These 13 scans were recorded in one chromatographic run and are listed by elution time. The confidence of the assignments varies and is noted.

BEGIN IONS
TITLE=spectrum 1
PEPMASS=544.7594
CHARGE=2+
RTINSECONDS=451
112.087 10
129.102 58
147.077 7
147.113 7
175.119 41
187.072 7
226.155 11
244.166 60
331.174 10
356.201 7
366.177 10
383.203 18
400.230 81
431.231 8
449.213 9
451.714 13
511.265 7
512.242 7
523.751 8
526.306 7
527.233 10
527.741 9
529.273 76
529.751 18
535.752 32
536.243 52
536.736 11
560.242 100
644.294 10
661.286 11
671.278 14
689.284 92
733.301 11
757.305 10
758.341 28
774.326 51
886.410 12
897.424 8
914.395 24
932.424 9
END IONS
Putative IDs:
- SSRNDEPQR: confident, 99%
Modifications: none
Intensity explained: 65%
Cleavages seen: 5 of 8
Neutral mass: 1087.504 Da
Peptide ends: one end was not made by the enzyme
Peak annotations: {"b5": 560.242, "b6": 689.284, "y3": 400.230, "y4": 529.273, "p-17^2": 536.243, "y1": 175.119, "p-18^2": 535.752, "y6": 758.341, "b8": 914.395, "y3-17": 383.203, "b6-18": 671.278, "a6": 661.286, "y5": 644.294, "b3": 331.174, "Imm-R-17": 112.087, "y7-17^2": 449.213, "y7-17": 897.424, "y4-18": 511.265, "y4-17": 512.242, "a2": 147.077}

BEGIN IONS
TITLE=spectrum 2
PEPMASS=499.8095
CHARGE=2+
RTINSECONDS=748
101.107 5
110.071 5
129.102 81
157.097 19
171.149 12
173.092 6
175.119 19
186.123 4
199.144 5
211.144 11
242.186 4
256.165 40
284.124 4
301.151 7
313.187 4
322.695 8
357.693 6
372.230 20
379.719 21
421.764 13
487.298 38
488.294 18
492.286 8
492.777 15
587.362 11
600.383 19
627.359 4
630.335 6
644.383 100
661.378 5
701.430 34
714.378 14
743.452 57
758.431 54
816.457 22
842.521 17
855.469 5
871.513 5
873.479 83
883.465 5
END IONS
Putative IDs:
- GVVVGVANKR: confident, 99%
Modifications: none
Intensity explained: 53%
Cleavages seen: 6 of 9
Neutral mass: 997.604 Da
Peptide ends: one end was not made by the enzyme
Peak annotations: {"y6": 644.383, "a2": 129.102, "y7": 743.452, "b3": 256.165, "y7^2": 372.230, "b2": 157.097, "y1": 175.119, "y4": 488.294, "y8": 842.521, "y8^2": 421.764, "VV-28 internal": 171.149, "y5": 587.362, "y6^2": 322.695, "VV internal": 199.144, "Imm-K": 101.107, "y6-17": 627.359}

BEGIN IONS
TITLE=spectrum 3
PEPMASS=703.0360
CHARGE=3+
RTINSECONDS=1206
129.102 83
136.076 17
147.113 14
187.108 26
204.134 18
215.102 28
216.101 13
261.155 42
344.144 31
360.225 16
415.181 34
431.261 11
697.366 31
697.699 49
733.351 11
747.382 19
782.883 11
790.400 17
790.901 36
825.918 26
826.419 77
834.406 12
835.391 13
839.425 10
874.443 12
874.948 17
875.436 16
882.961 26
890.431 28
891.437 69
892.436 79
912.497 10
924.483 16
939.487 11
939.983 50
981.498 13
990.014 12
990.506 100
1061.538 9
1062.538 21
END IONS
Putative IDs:
- KTNIASYSC[Propionamide]RPGDVIAVGGK: doubtful, 35%
- none of these: leaning, 65%
Neutral mass: 2106.086 Da
Peak annotations: {"y1-18": 129.102, "p-17^3+i": 697.699, "y3": 261.155, "p-17^3": 697.366, "y2-17": 187.108, "y16^2": 825.918, "y2": 204.134, "b16^2+i": 874.948, "y15^2": 790.400, "Imm-Y": 136.076, "y4": 360.225, "y1": 147.113, "y19-17^2": 981.498, "b16^2": 874.443, "y19^2": 990.014, "y5": 431.261, "y18^2": 939.487}

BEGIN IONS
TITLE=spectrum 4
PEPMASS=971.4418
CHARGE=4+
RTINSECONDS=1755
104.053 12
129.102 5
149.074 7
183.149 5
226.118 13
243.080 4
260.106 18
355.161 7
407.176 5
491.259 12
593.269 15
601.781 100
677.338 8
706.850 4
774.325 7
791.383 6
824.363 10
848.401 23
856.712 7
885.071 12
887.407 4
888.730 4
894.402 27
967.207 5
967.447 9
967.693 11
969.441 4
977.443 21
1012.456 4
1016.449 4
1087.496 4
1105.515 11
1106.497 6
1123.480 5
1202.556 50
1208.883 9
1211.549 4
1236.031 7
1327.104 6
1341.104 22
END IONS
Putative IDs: no confident match
Neutral mass: 3881.738 Da

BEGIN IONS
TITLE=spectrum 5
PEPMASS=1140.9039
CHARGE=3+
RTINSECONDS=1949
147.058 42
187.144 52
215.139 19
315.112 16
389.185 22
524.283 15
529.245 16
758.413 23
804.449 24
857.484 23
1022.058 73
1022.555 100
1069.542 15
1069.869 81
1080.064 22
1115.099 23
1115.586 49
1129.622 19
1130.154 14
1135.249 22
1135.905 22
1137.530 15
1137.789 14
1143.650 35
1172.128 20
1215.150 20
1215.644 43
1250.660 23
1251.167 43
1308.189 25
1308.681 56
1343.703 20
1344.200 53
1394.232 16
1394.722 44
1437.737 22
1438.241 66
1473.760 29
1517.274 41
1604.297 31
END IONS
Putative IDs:
- TIC[Propionamide]SASTADASIADPSKLANCATATKVGNLIGER: tentative, 40%
- none of these: tentative, 60%
Neutral mass: 3419.690 Da
Peak annotations: {"y20^2+i": 1022.555, "y20^2": 1022.058, "y29^2+i": 1438.241, "y26^2+i": 1308.681, "y27^2+i": 1344.200, "a2": 187.144, "y28^2+i": 1394.722, "y24^2+i": 1215.644, "y25^2+i": 1251.167, "y26^2": 1308.189, "y22^2": 1115.099, "y7": 758.413, "y25^2": 1250.660, "y8": 857.484, "b3": 389.185, "p-17^3": 1135.249, "y29^2": 1437.737, "y27^2": 1343.703, "y24^2": 1215.150, "b2": 215.139, "b5-18": 529.245, "y28^2": 1394.232}

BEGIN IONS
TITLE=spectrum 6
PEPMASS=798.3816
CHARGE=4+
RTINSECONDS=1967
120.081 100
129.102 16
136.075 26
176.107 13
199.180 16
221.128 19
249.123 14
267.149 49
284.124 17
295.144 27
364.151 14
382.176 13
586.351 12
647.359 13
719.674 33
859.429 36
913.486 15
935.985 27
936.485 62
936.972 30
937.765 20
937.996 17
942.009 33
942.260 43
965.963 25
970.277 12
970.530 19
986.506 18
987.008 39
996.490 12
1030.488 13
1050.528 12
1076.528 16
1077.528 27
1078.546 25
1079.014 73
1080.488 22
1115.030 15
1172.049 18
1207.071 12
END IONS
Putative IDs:
- FFSPDALANAPEGFEC[Propionamide]LDAKHPDWKGEK: doubtful, 35%
- none of these: leaning, 65%
Neutral mass: 3189.497 Da
Peak annotations: {"Imm-F": 120.081, "y18^2": 1079.014, "a2": 267.149, "y7": 859.429, "y18^3": 719.674, "b2": 295.144, "y16^2": 965.963, "PDA internal": 284.124, "y1-18": 129.102, "y5": 647.359, "y17^2": 1030.488, "b3": 382.176, "y8": 996.490, "y21^2": 1207.071}

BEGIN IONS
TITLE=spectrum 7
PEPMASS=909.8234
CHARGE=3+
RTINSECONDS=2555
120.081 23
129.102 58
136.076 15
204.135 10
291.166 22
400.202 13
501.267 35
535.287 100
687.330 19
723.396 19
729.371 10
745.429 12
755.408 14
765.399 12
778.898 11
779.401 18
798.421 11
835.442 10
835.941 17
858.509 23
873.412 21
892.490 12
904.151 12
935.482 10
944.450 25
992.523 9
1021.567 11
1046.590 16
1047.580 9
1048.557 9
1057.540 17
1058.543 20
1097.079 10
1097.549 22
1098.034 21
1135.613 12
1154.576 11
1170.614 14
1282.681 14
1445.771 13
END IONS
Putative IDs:
- KLENFLIYNFPC[Propionamide]KGVELIPFSGK: doubtful, 20%
- KLENFLIYNFPC[Propionamide]KGVELLPFSGK: doubtful, 20%
- none of these: tentative, 60%
Neutral mass: 2726.448 Da
Peak annotations (first sequence): {"y5": 535.287, "y1-18": 129.102, "b7": 858.509, "Imm-F": 120.081, "y3": 291.166, "y13^2": 723.396, "y10": 1046.590, "Imm-Y": 136.076, "y20-17^2": 1170.614, "b10": 1282.681, "PC[Propionamide]K internal": 400.202, "y13": 1445.771, "p-17^3": 904.151, "b6": 745.429, "b9": 1135.613, "b8": 1021.567, "y16^2": 935.482, "b18^2": 1097.079, "y2": 204.135, "y18^2": 1048.557}

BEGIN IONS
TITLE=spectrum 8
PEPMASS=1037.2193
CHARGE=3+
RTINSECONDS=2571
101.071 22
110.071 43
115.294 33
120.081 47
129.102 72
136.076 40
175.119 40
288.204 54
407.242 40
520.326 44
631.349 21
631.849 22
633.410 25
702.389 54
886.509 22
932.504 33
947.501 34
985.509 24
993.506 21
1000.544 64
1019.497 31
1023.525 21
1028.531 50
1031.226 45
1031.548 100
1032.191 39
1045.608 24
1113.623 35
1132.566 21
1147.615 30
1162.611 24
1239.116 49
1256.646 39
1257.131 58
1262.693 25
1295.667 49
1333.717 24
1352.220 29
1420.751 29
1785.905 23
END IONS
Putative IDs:
- VGLHLINANITDIQ[Deamidated]DASGYINALGKEAAAR: tentative, 55%
- VGLHLIN[Deamidated]ANITDIQDASGYINALGKEAAAR: doubtful, 10%
- VGLHLINAN[Deamidated]ITDIQDASGYINALGKEAAAR: doubtful, 10%
- none of these: doubtful, 25%
Neutral mass: 3108.636 Da
Peak annotations (first sequence): {"p-17^3": 1031.548, "a2": 129.102, "y10": 1000.544, "y7": 702.389, "y24^2": 1239.116, "y25^2": 1295.667, "p-18^3": 1031.226, "b5": 520.326, "Imm-H": 110.071, "y1": 175.119, "b4": 407.242, "Imm-Y": 136.076, "y11": 1113.623, "y26^2": 1352.220, "y14": 1420.751, "b6": 633.410, "y13": 1333.717, "b10": 1045.608, "y9": 886.509, "b12^2+i": 631.849, "b12^2": 631.349}

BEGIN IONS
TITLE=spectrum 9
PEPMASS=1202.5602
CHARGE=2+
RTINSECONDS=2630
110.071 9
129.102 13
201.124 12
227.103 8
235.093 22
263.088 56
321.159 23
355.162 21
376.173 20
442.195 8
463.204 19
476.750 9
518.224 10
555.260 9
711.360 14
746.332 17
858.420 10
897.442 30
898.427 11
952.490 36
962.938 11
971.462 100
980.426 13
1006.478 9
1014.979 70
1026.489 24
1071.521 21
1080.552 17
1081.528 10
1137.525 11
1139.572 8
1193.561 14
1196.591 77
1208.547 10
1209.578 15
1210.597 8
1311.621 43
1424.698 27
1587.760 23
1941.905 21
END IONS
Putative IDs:
- MMISPEQYIDGLEWRYAC[Propionamide]K: leaning, 75%
- none of these: doubtful, 25%
Neutral mass: 2403.106 Da
Peak annotations: {"y15^2": 971.462, "y9": 1196.591, "y16^2": 1014.979, "b2": 263.088, "y10": 1311.621, "y6": 897.442, "y11": 1424.698, "y7": 1026.489, "y2": 321.159, "y12": 1587.760, "a2": 235.093, "PEQ internal": 355.162, "y17^2": 1071.521, "y15": 1941.905, "b3": 376.173, "b4": 463.204, "PEQYID internal": 746.332, "p-18^2": 1193.561, "y5": 711.360, "b8": 980.426, "y1-18": 129.102, "IS internal": 201.124, "b10": 1208.547, "PEQY internal": 518.224, "y13^2": 858.420, "y4": 555.260, "PE internal": 227.103, "y8": 1139.572, "SPEQ internal": 442.195}

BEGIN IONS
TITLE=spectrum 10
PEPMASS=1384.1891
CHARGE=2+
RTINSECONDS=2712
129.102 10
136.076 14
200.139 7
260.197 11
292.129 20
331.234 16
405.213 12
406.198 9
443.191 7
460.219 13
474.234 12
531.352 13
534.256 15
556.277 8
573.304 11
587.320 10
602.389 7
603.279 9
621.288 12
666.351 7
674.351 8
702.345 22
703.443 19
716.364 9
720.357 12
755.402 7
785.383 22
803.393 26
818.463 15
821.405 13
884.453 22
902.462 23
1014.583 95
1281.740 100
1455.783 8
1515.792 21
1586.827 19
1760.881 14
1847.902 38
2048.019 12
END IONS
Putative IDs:
- GAYIESVTVSC[Propionamide]AMCPGLPVDTASIAKL: leaning, 75%
- none of these: doubtful, 25%
Neutral mass: 2766.364 Da
Peak annotations: {"y13": 1281.740, "y10": 1014.583, "y18": 1847.902, "b8-18": 803.393, "b9-18": 902.462, "b7-18": 702.345, "y15": 1515.792, "b3": 292.129, "y16": 1586.827, "y3": 331.234, "y8": 818.463, "b5": 534.256, "y17": 1760.881, "Imm-Y": 136.076, "b8": 821.405, "y5": 531.352, "b4": 405.213, "y20": 2048.019, "b7": 720.357, "b6": 621.288, "y2": 260.197, "YIE internal": 406.198, "b6-18": 603.279, "AK internal": 200.139, "y6": 602.389}

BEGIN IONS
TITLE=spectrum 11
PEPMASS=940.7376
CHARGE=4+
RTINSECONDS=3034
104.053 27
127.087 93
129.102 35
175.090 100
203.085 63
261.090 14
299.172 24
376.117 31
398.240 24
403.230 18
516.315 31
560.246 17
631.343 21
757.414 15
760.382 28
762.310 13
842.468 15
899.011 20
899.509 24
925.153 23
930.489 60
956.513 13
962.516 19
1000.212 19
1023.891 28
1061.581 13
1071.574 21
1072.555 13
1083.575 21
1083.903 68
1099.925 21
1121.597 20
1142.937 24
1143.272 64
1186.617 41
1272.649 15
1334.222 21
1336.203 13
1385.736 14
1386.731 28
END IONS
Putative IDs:
- AMMEDIAILTGGKC[Propionamide]ITEDLGIKLENVGIEDLGQAK: leaning, 70%
- none of these: doubtful, 30%
Neutral mass: 3758.921 Da
Peak annotations: {"a2": 175.090, "y32^3+i": 1143.272, "b2": 203.085, "y9": 930.489, "y33^3": 1186.617, "y1-18": 129.102, "y5": 516.315, "MED internal": 376.117, "y7": 760.382, "y29^3": 1023.891, "y26^2": 1386.731, "Imm-M": 104.053, "LGQ internal": 299.172, "y17^2+i": 899.509, "y32^3": 1142.937, "y6": 631.343, "y31^3": 1099.925, "y20^2": 1071.574, "y17^2": 899.011, "y27^3": 962.516, "y28^3": 1000.212, "y4": 403.230, "y16^2": 842.468, "y12": 1272.649, "y14^2": 757.414, "ME internal": 261.090, "y13": 1385.736, "b7": 762.310, "y25^2": 1336.203, "y18^2": 956.513, "y30^3": 1061.581}

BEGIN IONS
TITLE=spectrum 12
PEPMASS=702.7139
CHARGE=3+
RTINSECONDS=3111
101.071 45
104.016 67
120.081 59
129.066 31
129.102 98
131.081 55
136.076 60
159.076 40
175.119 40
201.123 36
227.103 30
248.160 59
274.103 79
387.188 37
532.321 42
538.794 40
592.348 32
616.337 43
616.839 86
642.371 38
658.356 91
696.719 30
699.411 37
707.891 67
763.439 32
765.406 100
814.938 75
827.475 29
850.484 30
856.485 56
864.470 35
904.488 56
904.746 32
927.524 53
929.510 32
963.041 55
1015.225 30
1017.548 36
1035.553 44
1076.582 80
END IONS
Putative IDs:
- C[Propionamide]TLTDLKALPEFLQMIAK: doubtful, 30%
- none of these: leaning, 70%
Neutral mass: 2105.120 Da
Peak annotations: {"y1-18": 129.102, "y9": 1076.582, "Imm-F": 120.081, "Imm-Q": 101.071, "y9^2": 538.794, "y2-17": 201.123, "p-18^3": 696.719, "y7": 850.484}

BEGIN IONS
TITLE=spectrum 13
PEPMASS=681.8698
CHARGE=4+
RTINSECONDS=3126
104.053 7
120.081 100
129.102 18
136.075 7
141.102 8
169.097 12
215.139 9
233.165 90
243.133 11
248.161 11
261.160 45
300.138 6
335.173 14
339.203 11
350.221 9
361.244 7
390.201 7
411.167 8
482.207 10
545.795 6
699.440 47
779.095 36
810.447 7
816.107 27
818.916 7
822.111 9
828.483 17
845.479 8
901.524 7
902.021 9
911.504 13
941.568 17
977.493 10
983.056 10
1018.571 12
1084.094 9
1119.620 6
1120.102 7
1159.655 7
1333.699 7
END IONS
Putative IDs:
- FLEPAMAYLKKVC[Propionamide]SMLEPLQITK: fairly confident, 85%
- none of these: doubtful, 15%
Modifications: propionamide on C13
Intensity explained: 83%
Cleavages seen: 14 of 22
Neutral mass: 2723.450 Da
Peak annotations: {"Imm-F": 120.081, "a2": 233.165, "y6": 699.440, "b2": 261.160, "y20^3": 779.095, "y1-18": 129.102, "y8": 941.568, "y7": 828.483, "y17^2": 1018.571, "PA internal": 169.097, "LE internal": 243.133, "PLQ internal": 339.203, "y2": 248.161, "y16^2": 983.056, "y6^2": 350.221, "y21^3": 822.111, "y18^2": 1084.094, "IT internal": 215.139, "y15^2+i": 902.021, "PA-28 internal": 141.102, "y3": 361.244, "y10": 1159.655, "Imm-M": 104.053, "b3": 390.201, "Imm-Y": 136.075, "y15^2": 901.524, "y11": 1333.699, "PAM internal": 300.138, "y19^2": 1119.620}

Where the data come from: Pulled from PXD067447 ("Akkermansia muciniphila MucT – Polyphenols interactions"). This sample is of Akkermansia muciniphila ATCC BAA-835 origin. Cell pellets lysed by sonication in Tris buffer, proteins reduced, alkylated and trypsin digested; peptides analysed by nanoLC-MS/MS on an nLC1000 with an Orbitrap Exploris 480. Conditions of this sample: strain: MucT (ATCC BAA-835); material: cells; medium: basal medium; treatment: vehicle control; time: 21 h. Cleaved with trypsin. Tandem mass spectra were obtained on Orbitrap Exploris 480 by means of HCD fragmentation.